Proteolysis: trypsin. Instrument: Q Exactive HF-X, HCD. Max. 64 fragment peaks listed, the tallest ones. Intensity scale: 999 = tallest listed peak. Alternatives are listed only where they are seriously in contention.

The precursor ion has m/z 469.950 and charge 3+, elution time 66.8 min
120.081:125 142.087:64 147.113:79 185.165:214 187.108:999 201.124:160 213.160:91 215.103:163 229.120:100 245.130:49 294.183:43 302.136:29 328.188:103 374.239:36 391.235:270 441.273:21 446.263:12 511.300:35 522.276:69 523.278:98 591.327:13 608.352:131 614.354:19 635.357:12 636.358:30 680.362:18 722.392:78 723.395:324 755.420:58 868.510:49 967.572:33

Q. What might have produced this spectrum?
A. IVDIVLFPHNLK, 99%

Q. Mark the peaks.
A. {"120.081": "Imm-F", "147.113": "y1", "185.165": "a2", "213.160": "b2", "328.188": "b3", "374.239": "y3", "441.273": "b4", "511.300": "y4", "591.327": "y5-NH3", "608.352": "y5", "755.420": "y6", "868.510": "y7", "967.572": "y8"}